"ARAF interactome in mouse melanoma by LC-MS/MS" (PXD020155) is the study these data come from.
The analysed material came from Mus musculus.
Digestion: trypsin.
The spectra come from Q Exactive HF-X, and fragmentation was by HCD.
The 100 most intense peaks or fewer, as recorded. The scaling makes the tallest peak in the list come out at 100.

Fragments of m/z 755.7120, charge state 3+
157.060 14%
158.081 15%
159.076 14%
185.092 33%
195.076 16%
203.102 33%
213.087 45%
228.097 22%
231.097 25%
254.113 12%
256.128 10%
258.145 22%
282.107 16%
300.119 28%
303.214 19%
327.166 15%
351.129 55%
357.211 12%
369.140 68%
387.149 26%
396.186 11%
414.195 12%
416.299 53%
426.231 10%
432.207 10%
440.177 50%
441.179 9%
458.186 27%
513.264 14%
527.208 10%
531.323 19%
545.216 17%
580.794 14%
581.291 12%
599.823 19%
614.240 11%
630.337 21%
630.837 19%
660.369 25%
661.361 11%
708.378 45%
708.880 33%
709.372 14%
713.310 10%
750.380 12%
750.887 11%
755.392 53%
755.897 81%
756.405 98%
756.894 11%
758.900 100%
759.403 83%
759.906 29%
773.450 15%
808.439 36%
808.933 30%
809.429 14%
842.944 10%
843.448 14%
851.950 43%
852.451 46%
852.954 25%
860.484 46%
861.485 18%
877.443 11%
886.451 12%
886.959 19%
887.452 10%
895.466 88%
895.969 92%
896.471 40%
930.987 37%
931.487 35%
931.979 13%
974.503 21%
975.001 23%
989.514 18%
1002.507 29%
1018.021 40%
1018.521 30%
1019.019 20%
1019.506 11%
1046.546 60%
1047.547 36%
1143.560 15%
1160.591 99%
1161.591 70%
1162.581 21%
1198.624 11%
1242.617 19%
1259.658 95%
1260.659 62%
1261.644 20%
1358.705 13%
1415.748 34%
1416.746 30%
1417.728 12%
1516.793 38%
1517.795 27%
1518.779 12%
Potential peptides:
* ETSSASSVTGVVNGESLEDIRK [confident]
Modifications: none; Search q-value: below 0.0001; Neutral mass: 2264.114 Da
Explained peaks: 159.08 = int. SA | 203.10 = a2 | 213.09 = b2-H2O | 231.10 = b2 | 258.15 = int. VTG | 300.12 = b3-H2O | 303.21 = y2 | 357.21 = int. VTGV | 387.15 = b4-H2O | 416.30 = y3 | 458.19 = b5-H2O | 531.32 = y4 | 545.22 = b6-H2O | 580.79 = y10++ | 581.29 = y10++ iso1 | 630.34 = y11++ | 630.84 = y11++ iso1 | 660.37 = y5 | 708.38 = y13++ | 708.88 = y13++ iso1 | 750.38 = y14-NH3++ | 750.89 = y14-NH3++ iso1 | 758.90 = y14++ | 759.40 = y14++ iso1 | 759.91 = y14++ iso2 | 773.45 = y6 | 808.44 = y15++ | 808.93 = y15++ iso1 | 809.43 = y15++ iso2 | 842.94 = y16-H2O++ | 843.45 = y7-NH3 | 851.95 = y16++ | 852.45 = y16++ iso1 | 852.95 = y16++ iso2 | 860.48 = y7 | 861.49 = y7 iso1 | 886.96 = y17-NH3++ | 895.47 = y17++ | 895.97 = y17++ iso1 | 896.47 = y17++ iso2 | 930.99 = y18++ | 931.49 = y18++ iso1 | 974.50 = y19++ | 975.00 = y19++ iso1 | 989.51 = y8 | 1018.02 = y20++ | 1018.52 = y20++ iso1 | 1019.02 = y20++ iso2 | 1046.55 = y9 | 1047.55 = y9 iso1 | 1143.56 = y10-NH3 | 1160.59 = y10 | 1161.59 = y10 iso1 | 1259.66 = y11 | 1260.66 = y11 iso1 | 1415.75 = y13 | 1416.75 = y13 iso1 | 1516.79 = y14 | 1517.80 = y14 iso1